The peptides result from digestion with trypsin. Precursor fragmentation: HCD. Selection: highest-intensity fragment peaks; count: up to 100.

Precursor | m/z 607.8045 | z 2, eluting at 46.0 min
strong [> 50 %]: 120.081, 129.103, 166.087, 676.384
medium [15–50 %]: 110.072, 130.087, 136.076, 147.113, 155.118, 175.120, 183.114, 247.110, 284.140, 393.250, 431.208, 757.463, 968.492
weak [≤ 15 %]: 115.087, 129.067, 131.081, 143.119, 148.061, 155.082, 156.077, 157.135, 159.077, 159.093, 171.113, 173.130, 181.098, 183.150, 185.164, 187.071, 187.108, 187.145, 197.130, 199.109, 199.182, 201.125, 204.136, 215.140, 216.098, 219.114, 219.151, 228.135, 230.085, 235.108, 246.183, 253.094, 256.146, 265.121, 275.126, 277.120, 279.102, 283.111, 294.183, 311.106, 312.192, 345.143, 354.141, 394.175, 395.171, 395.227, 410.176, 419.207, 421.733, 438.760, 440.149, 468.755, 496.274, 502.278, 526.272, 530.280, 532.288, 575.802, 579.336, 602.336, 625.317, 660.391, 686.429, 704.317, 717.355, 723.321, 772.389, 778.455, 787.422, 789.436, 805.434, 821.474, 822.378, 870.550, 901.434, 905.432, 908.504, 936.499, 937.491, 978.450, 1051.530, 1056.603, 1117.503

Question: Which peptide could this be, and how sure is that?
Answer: VM(+15.99)YEPWFVK
Confidence in the match: high, 90%

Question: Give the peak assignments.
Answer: 120.081 imm(F); 129.103 y1-H2O; 130.087 y1-NH3; 136.076 imm(Y); 147.113 y1; 159.093 imm(W); 183.114 b2-CH4SO; 219.114 a2; 246.183 y2; 247.110 b2; 393.250 y3; 410.176 b3; 431.208 internal PWF; 440.149 internal M(+15.99)YE; 530.280 internal PWFV; 575.802 precursor-CH4SO 2+; 579.336 y4; 676.384 y5; 787.422 y6-H2O; 805.434 y6; 968.492 y7; 1051.530 y8-CH4SO

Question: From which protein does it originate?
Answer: Purple acid phosphatase (LOC123065758, A0A9R1FM06), residues 336 to 344; it is shared, with other genes numbering 3.

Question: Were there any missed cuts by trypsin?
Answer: Count: 0.

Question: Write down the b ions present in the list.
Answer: b2 and b3.

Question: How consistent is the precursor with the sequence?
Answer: The calculated m/z comes out at 607.7994, for an error of +8.5 ppm.